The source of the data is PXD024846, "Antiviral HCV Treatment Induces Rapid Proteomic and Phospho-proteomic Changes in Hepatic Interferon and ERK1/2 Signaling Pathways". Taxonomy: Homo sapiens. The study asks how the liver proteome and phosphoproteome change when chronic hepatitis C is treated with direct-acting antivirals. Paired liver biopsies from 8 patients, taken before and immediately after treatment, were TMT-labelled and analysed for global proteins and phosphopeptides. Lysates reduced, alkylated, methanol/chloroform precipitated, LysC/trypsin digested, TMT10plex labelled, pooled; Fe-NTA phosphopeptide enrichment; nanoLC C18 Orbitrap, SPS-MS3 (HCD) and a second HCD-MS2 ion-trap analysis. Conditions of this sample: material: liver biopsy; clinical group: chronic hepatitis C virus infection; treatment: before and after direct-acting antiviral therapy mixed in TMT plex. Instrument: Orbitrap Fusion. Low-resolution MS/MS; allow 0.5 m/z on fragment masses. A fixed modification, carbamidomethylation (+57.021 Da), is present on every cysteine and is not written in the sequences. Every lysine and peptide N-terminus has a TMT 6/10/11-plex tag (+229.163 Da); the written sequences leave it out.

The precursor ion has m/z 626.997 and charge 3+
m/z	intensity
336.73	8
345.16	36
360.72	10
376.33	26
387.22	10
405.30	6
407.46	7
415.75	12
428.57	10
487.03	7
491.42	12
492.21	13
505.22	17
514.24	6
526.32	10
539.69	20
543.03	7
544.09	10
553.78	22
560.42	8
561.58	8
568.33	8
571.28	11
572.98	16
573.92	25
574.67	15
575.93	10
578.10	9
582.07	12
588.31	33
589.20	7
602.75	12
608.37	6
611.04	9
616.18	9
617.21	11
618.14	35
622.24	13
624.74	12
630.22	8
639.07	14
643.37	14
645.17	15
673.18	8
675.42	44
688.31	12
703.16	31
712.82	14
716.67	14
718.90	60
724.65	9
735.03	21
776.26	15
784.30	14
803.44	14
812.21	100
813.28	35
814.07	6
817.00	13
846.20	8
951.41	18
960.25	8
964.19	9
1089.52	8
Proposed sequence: DFIS(+79.97)RFEGLEK
Confidence: confident, 99%
Mods: phosphorylation on S4
Elemental formula: C77[13C]8H134N17[15N]2O26P
Theoretical neutral mass: 1877.9694 Da
Bond coverage: 7 of 10
Order not fixed by the main ion series: I3-R5, F6-E7
Fragment ions:
* 376.33 = y1
* 505.22 = y2
* 618.14 = y3
* 675.42 = y4
* 951.41 = y6
* 345.16 = b1
* 492.21 = b2
* 602.75 = b7^2
* 688.31 = b9^2
* 1089.52 = y7-H2O
* 718.90 = y10-H3PO4^2
* 415.75 = b5-H3PO4^2
* 553.78 = b7-H3PO4^2
* 622.24 = b8-H2O^2
* 639.07 = b9-H3PO4^2
* 703.16 = b10-H3PO4^2